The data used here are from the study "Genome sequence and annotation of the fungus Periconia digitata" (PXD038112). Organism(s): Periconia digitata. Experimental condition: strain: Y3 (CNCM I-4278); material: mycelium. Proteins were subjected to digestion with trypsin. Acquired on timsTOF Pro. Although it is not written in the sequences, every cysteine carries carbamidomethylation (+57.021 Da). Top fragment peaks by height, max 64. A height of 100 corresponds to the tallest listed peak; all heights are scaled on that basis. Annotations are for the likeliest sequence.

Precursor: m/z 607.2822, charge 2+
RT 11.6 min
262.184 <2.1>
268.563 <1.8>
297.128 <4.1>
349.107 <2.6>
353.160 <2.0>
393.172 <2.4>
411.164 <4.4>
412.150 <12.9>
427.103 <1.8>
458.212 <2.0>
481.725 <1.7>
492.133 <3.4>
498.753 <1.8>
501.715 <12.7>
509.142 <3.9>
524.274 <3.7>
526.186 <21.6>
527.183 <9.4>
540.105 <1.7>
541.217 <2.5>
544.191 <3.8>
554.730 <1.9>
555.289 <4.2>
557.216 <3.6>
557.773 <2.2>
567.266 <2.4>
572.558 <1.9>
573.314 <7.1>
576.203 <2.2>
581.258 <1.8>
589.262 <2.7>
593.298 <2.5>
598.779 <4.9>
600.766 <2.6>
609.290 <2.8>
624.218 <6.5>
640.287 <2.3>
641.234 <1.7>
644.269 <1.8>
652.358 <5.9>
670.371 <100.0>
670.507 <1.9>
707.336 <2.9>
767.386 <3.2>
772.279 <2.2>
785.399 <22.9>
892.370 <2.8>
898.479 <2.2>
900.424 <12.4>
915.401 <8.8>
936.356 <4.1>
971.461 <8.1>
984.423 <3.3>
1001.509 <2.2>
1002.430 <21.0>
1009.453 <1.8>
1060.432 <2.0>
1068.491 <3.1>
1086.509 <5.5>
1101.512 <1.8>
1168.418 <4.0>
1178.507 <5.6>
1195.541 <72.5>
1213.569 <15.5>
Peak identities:
  670.371 y6
  785.399 y7
  526.186 b5-H2O
  900.424 y8
  971.461 y9
  573.314 y5
  624.218 b6-NH3
  652.358 y6-H2O
  411.164 b4-H2O
  936.356 b9-H2O
  544.191 b5
  767.386 y7-H2O
Top candidate: QNADDPPSELK (confidence 0.99)
Mods: none
Molecular formula: C50H80N14O21
Theoretical neutral mass: 1212.5622 Da
Precursor mass error: -10.2 ppm
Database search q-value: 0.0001
Source protein: RING-type domain-containing protein (PDIGIT_LOCUS3517, A0A9W4U6S7)
Position in protein: 101-111
Protein's organism: Periconia digitata